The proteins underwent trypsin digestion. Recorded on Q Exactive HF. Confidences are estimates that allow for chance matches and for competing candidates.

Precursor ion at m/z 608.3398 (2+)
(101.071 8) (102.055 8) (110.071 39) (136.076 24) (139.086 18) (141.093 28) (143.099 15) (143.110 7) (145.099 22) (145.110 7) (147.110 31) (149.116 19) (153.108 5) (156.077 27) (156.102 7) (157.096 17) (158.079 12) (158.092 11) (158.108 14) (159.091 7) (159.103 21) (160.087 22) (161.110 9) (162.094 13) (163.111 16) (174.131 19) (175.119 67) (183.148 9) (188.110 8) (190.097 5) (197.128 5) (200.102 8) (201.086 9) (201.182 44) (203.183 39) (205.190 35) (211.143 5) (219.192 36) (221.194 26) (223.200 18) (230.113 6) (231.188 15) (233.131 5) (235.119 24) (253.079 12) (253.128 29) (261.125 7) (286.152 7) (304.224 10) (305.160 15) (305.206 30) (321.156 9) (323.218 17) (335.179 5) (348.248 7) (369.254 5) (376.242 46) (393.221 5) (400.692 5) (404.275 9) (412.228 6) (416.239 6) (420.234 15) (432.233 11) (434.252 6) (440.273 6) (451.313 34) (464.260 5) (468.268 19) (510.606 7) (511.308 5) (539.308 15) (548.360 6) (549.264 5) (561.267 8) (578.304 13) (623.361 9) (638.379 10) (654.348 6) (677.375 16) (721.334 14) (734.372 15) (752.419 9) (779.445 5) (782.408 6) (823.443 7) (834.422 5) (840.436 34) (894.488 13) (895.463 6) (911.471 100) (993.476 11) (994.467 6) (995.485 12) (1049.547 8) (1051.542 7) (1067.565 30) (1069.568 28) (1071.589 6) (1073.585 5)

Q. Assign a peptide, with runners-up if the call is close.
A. [+304.2054]-AYVNAAFR [high]

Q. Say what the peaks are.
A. 175.119 (y1) | 376.242 (b1) | 840.436 (y7) | 136.076 (imm(Y)) | 677.375 (y6) | 539.308 (b2) | 305.160 (y2-NH3) | 894.488 (b6) | 578.304 (y5) | 158.092 (y1-NH3) | 638.379 (b3) | 752.419 (b4) | 561.267 (y5-NH3) | 393.221 (y3) | 464.260 (y4) | 511.308 (a2)